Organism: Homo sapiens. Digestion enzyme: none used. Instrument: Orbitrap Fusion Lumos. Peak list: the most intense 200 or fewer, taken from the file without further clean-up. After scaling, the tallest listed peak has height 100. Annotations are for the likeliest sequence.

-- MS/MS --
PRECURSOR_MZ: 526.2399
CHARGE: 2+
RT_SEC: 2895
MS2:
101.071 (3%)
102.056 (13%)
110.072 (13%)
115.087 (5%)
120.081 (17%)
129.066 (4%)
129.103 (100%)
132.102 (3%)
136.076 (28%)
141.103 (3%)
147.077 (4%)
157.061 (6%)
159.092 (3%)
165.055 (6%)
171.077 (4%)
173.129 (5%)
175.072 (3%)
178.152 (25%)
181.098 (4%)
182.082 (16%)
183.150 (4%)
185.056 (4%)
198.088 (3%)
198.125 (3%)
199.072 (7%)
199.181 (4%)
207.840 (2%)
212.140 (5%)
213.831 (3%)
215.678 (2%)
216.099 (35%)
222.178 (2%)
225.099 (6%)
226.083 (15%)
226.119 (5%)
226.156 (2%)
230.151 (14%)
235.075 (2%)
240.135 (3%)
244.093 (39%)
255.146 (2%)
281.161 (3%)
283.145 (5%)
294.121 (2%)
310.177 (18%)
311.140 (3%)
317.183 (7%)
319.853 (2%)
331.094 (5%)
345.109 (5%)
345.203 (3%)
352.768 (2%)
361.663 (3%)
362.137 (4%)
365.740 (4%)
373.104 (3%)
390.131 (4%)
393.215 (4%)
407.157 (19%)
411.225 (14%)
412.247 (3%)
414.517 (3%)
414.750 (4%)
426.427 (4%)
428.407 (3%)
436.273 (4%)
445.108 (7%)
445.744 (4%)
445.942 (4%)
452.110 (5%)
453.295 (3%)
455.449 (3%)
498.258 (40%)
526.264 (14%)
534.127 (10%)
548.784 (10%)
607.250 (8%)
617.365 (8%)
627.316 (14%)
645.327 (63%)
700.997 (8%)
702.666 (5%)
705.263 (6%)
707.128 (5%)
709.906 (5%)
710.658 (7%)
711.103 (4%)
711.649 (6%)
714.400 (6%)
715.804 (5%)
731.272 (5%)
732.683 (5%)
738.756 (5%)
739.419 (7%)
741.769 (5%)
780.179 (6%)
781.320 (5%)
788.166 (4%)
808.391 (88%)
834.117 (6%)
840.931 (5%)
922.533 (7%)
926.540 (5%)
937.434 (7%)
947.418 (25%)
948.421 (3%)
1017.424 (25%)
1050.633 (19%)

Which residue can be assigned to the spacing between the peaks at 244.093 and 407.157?
Subtraction gives 163.064, which matches the residue mass of tyrosine (Y) (163.063).

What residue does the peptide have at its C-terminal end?
The residue is tyrosine (Y).

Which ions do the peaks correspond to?
ion	m/z
y1	182.08
y2	310.18
y3	411.23
y4	498.26
y5	645.33
y6	808.39
y7	937.43
b2	244.09
b3	407.16
y3-H2O	393.22
y5-H2O	627.32
b2-H2O	226.08
b3-NH3	390.13
a2	216.10
internal TK-H2O	212.14
internal TK	230.15
internal YF-CO	283.15
internal YF	311.14
internal STK	317.18
imm. E	102.06
imm. F	120.08
imm. Y	136.08

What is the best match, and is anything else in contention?
1) NEYFSTKY: 0.99

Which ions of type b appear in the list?
b2 and b3.